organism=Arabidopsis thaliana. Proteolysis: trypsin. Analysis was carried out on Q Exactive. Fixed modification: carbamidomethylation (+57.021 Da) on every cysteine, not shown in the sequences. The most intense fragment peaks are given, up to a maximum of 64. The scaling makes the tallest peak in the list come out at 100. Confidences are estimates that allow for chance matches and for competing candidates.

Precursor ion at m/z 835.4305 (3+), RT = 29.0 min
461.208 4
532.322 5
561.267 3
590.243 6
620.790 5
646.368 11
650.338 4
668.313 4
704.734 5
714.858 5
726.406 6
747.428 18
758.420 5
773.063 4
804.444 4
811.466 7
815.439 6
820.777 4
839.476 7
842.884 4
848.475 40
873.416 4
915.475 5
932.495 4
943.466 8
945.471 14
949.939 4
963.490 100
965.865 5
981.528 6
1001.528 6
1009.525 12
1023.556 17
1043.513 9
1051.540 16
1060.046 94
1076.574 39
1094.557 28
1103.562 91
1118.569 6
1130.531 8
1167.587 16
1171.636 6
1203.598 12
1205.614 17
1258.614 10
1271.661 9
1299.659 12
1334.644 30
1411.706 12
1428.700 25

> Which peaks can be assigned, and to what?
532.322: y4 | 646.368: y5 | 848.475: y7 | 963.490: y8 | 1076.574: y9 | 1205.614: y10 | 1334.644: y11 | 1060.046: y18++ | 1103.562: y19++ | 1167.587: y20++ | 839.476: b8 | 1023.556: b10 | 1299.659: b12 | 650.338: b12++ | 1428.700: b13 | 714.858: b13++ | 945.471: y8-H2O | 1051.540: y18-NH3++ | 1094.557: y19-H2O++ | 590.243: PSFEE internal

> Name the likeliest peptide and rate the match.
VAQSPSRLPSFEELDTTNMLLR
Reliability: almost certain
Other contenders: n/a

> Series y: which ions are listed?
y4, y5, y7, y8, y9, y10, y11, y18, y19 and y20.